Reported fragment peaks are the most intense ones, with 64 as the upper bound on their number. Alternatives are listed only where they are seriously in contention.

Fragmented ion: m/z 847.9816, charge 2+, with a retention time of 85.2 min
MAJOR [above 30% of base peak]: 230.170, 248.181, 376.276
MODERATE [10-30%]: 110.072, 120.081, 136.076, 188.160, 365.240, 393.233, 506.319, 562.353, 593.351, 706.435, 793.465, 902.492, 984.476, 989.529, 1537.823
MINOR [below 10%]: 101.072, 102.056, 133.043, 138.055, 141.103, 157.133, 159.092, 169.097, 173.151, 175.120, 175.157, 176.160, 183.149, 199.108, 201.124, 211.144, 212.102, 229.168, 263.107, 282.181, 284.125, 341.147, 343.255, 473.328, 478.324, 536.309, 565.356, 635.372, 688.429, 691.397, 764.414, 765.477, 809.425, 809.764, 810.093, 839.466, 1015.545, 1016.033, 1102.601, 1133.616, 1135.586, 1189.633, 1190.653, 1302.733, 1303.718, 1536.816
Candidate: [+229.1629]-YLSLSPNEWK[+229.1629]
Conf.: 99%
Mods: a TMT 6/10/11-plex tag on the N-terminus and a TMT 6/10/11-plex tag on K10 | Elemental formula: C74[13C]8H125N15[15N]2O21 | Calculated mass: 1693.9445 Da | Share of listed intensity explained: 54% | Bonds covered: 8 of 9 | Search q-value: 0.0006 | Order not shown by the fragments: P6-N7
Peak identities:
  376.276 y1 +K[+229.1629]
  562.353 y2 +W
  691.397 y3 +E
  902.492 y5 +PN
  989.529 y6 +S
  1102.601 y7 +L
  1189.633 y8 +S
  1302.733 y9 +L
  393.233 b1 +[+229.1629]-Y
  506.319 b2 +L
  593.351 b3 +S
  706.435 b4 +L
  793.465 b5 +S
  1133.616 b8 +PNE
  688.429 b4-H2O
  365.240 a1
  478.324 a2
  565.356 a3
  839.466 precursor-NH3^2
  341.147 internal-PNE
  102.056 immonium E
  136.076 immonium Y
  159.092 immonium W
  230.170 tag ion

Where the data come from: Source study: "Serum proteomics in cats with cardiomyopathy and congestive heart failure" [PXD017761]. The sample was prepared from Felis catus. Sample details: material: serum. Proteins were subjected to digestion with trypsin. Data were collected on Q Exactive.